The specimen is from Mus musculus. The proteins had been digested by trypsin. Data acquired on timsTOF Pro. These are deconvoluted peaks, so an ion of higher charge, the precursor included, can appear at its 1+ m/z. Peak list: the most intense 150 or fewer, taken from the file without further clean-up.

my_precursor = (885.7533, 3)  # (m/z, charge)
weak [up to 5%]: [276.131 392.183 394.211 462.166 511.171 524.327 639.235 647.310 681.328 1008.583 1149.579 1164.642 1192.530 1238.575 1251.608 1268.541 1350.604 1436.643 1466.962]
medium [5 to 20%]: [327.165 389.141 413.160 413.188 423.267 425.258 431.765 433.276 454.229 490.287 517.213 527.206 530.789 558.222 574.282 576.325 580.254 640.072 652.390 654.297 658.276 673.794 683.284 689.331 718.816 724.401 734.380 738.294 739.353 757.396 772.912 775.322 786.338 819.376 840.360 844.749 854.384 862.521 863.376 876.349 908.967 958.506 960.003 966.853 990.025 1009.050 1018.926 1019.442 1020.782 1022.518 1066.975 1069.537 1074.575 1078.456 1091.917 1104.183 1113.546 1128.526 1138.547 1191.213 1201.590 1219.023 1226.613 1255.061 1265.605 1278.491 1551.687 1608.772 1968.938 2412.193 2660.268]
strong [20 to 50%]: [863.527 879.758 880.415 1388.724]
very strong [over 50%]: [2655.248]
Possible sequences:
  EDPAYLHYYDPAGGEDPLGAVHLR, probability 0.90
Molecular formula: C120H171N31O38
Error: -0.8 ppm
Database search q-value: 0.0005
Source protein: Pleckstrin (Plek, Q9JHK5)
Protein's organism: Mus musculus
Order taken from the database: E1-A4, Y5-D10, P11-G14, E15-D16, P17-L18, G19-A20, H22-R24
Peak annotations:
- 425.26: y3
- 524.33: y4
- 652.39: y6
- 862.52: y8
- 431.77: y8^2
- 1388.72: y14
- 413.16: b4
- 775.32: b14^2
- 1113.55: y20-17^2
- 1255.06: y23-17^2
- 558.22: b5-18
- 673.79: b11-18^2
- 879.76: precursor-18^3